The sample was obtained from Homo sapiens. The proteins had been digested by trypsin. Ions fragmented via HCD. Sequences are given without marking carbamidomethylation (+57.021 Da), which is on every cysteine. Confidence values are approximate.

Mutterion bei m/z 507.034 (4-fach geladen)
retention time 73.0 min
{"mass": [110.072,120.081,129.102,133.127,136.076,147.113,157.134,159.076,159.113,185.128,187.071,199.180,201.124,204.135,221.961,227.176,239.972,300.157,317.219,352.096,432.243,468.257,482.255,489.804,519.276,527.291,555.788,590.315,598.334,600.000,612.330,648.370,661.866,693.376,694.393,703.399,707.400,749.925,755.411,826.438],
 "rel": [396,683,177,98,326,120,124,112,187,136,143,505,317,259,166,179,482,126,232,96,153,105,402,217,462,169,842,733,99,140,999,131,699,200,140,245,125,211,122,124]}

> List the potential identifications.
AREAVLDAHFLVLASDLGK - 99%

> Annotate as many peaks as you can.
- b11(2+), 612.330
- b10(2+), 555.788
- y6, 590.315
- b12(2+), 661.866
- Imm-F, 120.081
- y5, 519.276
- b9(2+), 482.255
- Imm-H, 110.072
- y2, 204.135
- y7, 703.399
- y3, 317.219
- y14(2+), 749.925
- y13(2+), 693.376
- y3(2+), 159.113
- y1-H2O, 129.102
- b5, 527.291
- y4, 432.243
- int DA, 187.071
- y17(3+), 600.000
- int LA, 185.128
- int EAV, 300.157
- b8, 826.438
- int LA-CO, 157.134
- b7, 755.411
- y1, 147.113
- int AS, 159.076

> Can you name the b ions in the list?
b5, b7, b8, b9, b10, b11 and b12.